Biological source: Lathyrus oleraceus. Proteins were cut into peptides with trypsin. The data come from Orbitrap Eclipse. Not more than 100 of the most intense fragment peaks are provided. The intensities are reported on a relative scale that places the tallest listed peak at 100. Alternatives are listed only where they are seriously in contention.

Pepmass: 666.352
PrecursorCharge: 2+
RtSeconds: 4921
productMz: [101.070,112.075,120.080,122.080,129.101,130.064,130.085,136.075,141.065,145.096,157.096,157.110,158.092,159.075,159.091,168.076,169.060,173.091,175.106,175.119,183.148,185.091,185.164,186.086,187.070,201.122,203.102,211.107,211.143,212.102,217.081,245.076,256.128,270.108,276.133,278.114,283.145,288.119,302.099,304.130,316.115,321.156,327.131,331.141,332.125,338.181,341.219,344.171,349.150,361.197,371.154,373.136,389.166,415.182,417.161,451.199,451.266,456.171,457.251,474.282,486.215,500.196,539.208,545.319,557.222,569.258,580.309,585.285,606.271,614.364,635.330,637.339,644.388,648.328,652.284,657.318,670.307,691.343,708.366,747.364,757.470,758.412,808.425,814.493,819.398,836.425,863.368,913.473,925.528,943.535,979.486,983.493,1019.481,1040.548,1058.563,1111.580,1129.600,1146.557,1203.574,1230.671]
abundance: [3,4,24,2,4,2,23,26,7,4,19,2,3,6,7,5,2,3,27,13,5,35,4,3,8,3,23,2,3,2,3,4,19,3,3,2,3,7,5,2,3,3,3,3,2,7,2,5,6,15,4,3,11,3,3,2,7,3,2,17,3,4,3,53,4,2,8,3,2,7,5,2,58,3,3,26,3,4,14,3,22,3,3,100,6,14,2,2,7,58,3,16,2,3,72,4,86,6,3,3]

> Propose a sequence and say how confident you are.
TTADEGLVALWR (confidence 99%)

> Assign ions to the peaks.
| m/z | ion |
|---|---|
| 814.493 | y7 |
| 1129.600 | y10 |
| 1058.563 | y9 |
| 644.388 | y5 |
| 943.535 | y8 |
| 545.319 | y4 |
| 185.091 | b2-H2O |
| 175.106 | a2 |
| 203.102 | b2 |
| 757.470 | y6 |
| 256.128 | b3-H2O |
| 474.282 | y3 |
| 361.197 | y2 |
| 175.119 | y1 |
| 389.166 | b4 |
| 187.070 | internal AD |
| 159.091 | immonium W |
| 288.119 | internal TAD |
| 925.528 | y8-H2O |
| 159.075 | internal AD-CO |
| 302.099 | internal DEG |
| 344.171 | y2-NH3 |
| 245.076 | internal DE |
| 1111.580 | y10-H2O |
| 371.154 | b4-H2O |
| 145.096 | internal TA-CO |
| 557.222 | b6-H2O |
| 500.196 | b5-H2O |
| 373.136 | internal ADEG |
| 270.108 | internal TAD-H2O |
| 670.307 | b7-H2O |
| 158.092 | y1-NH3 |
| 173.091 | internal TA |
| 1040.548 | y9-H2O |
| 417.161 | internal TADE |
| 217.081 | internal DE-CO |
| 415.182 | internal DEGL |
| 316.115 | internal ADE |
| 341.219 | internal GLVA |
| 157.110 | y1-H2O |
| 457.251 | y3-NH3 |

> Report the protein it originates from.
ADP/ATP translocase (KIW84_055775, A0A9D5AIV8, Pisum sativum), residues 134 to 145.

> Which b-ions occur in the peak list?
b2 and b4.